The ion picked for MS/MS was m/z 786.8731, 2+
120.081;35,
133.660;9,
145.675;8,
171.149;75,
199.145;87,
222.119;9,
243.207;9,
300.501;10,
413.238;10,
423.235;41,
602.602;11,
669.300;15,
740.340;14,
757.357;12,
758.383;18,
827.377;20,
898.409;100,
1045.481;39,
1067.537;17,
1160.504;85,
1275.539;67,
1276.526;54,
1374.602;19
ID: VVVDN(deam)FASAMDFTR (prob. 99%)
Molecular formula: C69H105N17O23S; Calculated mass: 1571.7290 Da; Precursor error: +1.7 ppm; Matched intensity: 80%; Precursor neutral mass: 1571.732 Da; Order not fixed by the main ion series: M10-D11, F12-R14
Interpreted peaks:
120.081;35 = imm. F,
133.660;9 = none,
145.675;8 = none,
171.149;75 = a2,
199.145;87 = b2,
222.119;9 = none,
243.207;9 = none,
300.501;10 = none,
413.238;10 = b4,
423.235;41 = y3,
602.602;11 = none,
669.300;15 = y5,
740.340;14 = y6,
757.357;12 = none,
758.383;18 = none,
827.377;20 = y7,
898.409;100 = y8,
1045.481;39 = y9,
1067.537;17 = none,
1160.504;85 = y10,
1275.539;67 = y11,
1276.526;54 = none,
1374.602;19 = y12

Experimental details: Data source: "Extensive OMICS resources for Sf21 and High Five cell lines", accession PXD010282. Organisms in this study: Spodoptera frugiperda and Trichoplusia ni. Recorded for this sample: strain: High Five; material: cells; extract: tryptic peptides, high pH reversed-phase prefractionated; method: MaxQuant Andromeda peak list, HCD FTMS. Proteolysis was carried out with trypsin. Fragment m/z values are singly charged equivalents where a charge could be assigned, and as recorded otherwise.